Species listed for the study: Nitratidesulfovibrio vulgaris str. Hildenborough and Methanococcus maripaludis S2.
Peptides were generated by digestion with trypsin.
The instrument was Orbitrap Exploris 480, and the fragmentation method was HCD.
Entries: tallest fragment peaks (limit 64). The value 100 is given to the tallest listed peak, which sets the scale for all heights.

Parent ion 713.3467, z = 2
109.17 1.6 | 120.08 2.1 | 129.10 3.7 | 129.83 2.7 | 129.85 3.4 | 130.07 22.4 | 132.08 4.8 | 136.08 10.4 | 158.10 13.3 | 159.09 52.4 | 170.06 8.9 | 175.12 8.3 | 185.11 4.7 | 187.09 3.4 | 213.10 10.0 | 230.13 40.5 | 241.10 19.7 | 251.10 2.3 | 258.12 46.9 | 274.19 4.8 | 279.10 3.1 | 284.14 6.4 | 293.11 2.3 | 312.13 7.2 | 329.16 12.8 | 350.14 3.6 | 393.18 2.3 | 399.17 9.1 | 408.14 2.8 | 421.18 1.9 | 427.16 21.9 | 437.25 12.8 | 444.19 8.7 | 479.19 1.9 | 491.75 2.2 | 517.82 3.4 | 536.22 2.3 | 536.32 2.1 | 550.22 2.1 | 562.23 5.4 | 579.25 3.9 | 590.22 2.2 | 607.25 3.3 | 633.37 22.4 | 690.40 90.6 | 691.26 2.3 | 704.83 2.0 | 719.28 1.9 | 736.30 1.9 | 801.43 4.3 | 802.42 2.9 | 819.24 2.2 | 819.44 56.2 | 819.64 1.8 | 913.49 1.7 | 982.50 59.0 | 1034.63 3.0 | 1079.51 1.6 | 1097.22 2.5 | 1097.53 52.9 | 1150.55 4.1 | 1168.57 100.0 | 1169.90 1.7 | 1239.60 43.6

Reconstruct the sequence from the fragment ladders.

The precursor has m/z 713.3467 and charge 2+, which gives a neutral mass of 1424.679 Da.

In the y series, reading runs from the C-terminus and begins at water plus a proton (19.018):
y1 175.12: +156.10 = R
y2 274.19: +99.07 = V
y3 437.25: +163.06 = Y
y4 536.32: +99.07 = V
y5 633.37: +97.05 = P
y6 690.40: +57.03 = G
y7 819.44: +129.04 = E
y8 982.50: +163.06 = Y
y9 1097.53: +115.03 = D
y10 1168.57: +71.04 = A
y11 1239.60: +71.03 = A
Gap from the last y ion to MH+: 186.09 = W

Here is the b series, read from the N-terminus and starting from a proton (1.007):
b2 258.12: +257.11 = a gap that fits A + W, or E + Q (order open)
b3 329.16: +71.04 = A
b4 444.19: +115.03 = D
b5 607.25: +163.06 = Y
b6 736.30: +129.05 = E

Peptide matched to the spectrum: WAADYEGPVYVR, computed mass 1424.672 Da.

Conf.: almost certain, 99%
Peak annotations:
136.08	immonium Y
159.09	immonium W
175.12	y(1)
230.13	a(2)
251.10	int. DY-CO
258.12	b(2)
274.19	y(2)
279.10	int. DY
293.11	int. YE
329.16	b(3)
350.14	int. ADY
408.14	int. DYE
437.25	y(3)
444.19	b(4)
491.75	y(8)^2
536.32	y(4)
579.25	a(5)
607.25	b(5)
633.37	y(5)
690.40	y(6)
704.83	prec-NH3^2
736.30	b(6)
801.43	y(7)-H2O
802.42	y(7)-NH3
819.44	y(7)
982.50	y(8)
1097.53	y(9)
1150.55	y(10)-H2O
1168.57	y(10)
1239.60	y(11)